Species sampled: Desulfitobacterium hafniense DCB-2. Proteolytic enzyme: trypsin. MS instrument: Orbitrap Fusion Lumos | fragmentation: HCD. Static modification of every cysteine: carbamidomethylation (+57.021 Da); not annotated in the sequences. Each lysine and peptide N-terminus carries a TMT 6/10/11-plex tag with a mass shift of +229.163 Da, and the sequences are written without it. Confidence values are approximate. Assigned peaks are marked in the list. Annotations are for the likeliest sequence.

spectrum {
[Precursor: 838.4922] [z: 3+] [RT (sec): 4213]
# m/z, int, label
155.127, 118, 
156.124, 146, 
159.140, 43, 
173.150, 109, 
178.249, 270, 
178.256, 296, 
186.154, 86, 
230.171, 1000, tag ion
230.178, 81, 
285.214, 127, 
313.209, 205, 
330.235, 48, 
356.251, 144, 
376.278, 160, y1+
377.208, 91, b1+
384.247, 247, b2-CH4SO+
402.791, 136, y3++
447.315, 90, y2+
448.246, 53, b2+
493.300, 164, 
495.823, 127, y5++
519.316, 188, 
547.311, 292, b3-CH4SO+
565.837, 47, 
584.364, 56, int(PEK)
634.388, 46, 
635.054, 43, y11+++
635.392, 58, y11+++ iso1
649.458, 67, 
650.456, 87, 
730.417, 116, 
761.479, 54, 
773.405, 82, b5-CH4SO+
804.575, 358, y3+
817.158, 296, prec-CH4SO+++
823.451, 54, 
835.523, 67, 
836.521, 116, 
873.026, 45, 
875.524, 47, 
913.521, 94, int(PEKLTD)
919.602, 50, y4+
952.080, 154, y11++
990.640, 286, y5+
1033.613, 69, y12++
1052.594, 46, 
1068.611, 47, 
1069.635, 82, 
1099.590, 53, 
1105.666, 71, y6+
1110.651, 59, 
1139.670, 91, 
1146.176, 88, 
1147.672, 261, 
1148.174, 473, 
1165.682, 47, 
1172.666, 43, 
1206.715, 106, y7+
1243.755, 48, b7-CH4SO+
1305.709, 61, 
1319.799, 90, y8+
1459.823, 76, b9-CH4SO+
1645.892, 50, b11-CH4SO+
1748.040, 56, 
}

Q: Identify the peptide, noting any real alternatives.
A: M[+15.9949]AYPEKLTDADKAK
Confidence: secure